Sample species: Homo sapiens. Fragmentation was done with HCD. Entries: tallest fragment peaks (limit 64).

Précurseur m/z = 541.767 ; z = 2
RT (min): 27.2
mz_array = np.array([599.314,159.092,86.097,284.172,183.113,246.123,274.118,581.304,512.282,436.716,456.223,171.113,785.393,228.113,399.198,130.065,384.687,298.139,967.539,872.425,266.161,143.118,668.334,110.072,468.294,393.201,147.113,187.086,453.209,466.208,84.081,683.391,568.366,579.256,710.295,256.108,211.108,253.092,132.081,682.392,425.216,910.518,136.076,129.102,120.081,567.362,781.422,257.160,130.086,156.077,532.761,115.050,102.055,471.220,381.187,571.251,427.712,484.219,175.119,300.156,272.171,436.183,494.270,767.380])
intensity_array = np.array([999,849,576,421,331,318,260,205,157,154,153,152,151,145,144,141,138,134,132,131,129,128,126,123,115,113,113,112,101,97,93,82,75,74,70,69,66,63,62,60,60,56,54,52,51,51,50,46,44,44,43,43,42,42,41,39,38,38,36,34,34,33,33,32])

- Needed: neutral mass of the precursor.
  (m/z − 1.00728) × 2 = 1081.519 Da.

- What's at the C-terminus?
  K, lysine.

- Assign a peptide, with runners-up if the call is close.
  * [Gln->pyro-Glu]-QVSWSLDHK [0.99]

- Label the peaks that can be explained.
  84.081 imm. K-17 | 86.097 imm. L/I | 110.072 imm. H | 129.102 y1-18 | 130.086 y1-17 | 147.113 y1 | 159.092 imm. W | 183.113 a2 | 211.108 b2 | 246.123 internal SW-28 | 253.092 internal DH | 256.108 internal SW-18 | 266.161 y2-18 | 274.118 internal SW | 284.172 y2 | 298.139 b3 | 381.187 y3-18 | 384.687 y6-17^2+ | 393.201 y6^2+ | 399.198 y3 | 427.712 y7-18^2+ | 436.716 y7^2+ | 453.209 internal SLDH | 456.223 a4 | 466.208 b4-18 | 484.219 b4 | 494.270 y4-18 | 512.282 y4 | 532.761 prec-18^2+ | 571.251 b5 | 581.304 y5-18 | 599.314 y5 | 767.380 y6-18 | 785.393 y6 | 872.425 y7

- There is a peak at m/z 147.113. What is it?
  At m/z 147.113: y1, corresponding to the last residue (K), charge 1+.

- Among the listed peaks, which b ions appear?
  b2, b3, b4 and b5.

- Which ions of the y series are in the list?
  y1, y2, y3, y4, y5, y6 and y7.